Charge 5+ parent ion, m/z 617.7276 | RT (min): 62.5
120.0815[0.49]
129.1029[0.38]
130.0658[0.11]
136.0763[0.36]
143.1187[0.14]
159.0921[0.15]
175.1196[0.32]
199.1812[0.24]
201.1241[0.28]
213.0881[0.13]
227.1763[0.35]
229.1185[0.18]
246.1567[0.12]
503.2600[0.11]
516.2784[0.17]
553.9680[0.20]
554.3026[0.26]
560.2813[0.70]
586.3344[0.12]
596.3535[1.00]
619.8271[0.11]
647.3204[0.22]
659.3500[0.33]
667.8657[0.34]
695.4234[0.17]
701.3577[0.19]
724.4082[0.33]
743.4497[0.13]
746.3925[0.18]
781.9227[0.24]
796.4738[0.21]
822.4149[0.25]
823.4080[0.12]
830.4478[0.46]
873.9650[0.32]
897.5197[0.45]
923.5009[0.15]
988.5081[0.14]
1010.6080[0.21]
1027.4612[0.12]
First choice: AVKPEPTNSSVEVSPDIYQQVRDELKR (high)
Chemical formula: C133H218N38O46
Mass error: +4.2 ppm
Explained intensity: 34%
Bond coverage: 8 of 26
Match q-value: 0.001
Protein: DNA-binding protein SATB2 (SATB2, Q9UPW6)
Location: 348-374
Taxon: Homo sapiens
Neutral mass: 3083.602 Da
Peaks accounted for: 136.0763 (immonium Y), 143.1187 (a2), 175.1196 (y1), 553.9680 (y13^3+), 554.3026 (y13^3+ iso1), 586.3344 (y9^2+), 659.3500 (y10-17^2+), 667.8657 (y10^2+), 724.4082 (y11^2+), 781.9227 (y12^2+), 830.4478 (y13^2+), 873.9650 (y14^2+), 923.5009 (y15^2+)

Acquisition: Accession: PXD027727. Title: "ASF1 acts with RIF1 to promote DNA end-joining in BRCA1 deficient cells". The sample comes from Homo sapiens. Sample conditions: strain: HEK293T; material: cells; genotype: SFB tag knock-in at endogenous RIF1 N-terminus; treatment: bait: SFB-RIF1; extract: chromatin fraction, tandem affinity purification. Enzyme: trypsin. The fragmentation method was HCD, and the measurements were made on Q Exactive HF.